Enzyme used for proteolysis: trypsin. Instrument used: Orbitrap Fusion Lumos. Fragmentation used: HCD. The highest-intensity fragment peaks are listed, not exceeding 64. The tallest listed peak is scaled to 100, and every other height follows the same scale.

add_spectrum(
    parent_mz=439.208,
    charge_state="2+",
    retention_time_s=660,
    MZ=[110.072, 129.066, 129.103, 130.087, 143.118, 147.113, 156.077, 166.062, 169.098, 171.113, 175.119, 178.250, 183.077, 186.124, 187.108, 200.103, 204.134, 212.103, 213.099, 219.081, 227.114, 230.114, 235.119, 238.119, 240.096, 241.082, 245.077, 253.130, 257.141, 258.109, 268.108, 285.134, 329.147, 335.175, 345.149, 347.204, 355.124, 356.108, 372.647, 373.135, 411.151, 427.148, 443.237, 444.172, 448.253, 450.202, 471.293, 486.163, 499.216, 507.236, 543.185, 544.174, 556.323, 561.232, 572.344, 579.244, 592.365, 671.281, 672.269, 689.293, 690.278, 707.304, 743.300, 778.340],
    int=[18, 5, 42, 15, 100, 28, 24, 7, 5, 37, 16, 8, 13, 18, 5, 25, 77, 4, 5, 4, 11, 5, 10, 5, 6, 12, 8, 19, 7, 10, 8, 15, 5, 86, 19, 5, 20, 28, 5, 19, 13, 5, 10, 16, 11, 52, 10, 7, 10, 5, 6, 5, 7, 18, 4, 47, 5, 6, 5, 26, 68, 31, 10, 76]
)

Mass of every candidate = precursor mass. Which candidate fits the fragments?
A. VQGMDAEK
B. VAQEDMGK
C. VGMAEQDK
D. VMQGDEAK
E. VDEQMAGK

Answer: B

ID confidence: 0.99
Peaks accounted for:
  147.113 y_1
  204.134 y_2
  335.175 y_3
  450.202 y_4
  579.244 y_5
  707.304 y_6
  778.340 y_7
  171.113 b_2
  129.103 y_1-H2O
  130.087 y_1-NH3
  186.124 y_2-H2O
  187.108 y_2-NH3
  561.232 y_5-H2O
  689.293 y_6-H2O
  690.278 y_6-NH3
  345.149 y_6-H2O 2+
  143.118 a_2
  200.103 int(AQ)
  230.114 int(QE-CO)
  240.096 int(QE-H2O)
  245.077 int(ED)
  258.109 int(QE)
  329.147 int(AQE)
  355.124 int(QED-H2O)
  373.135 int(QED)
  444.172 int(AQED)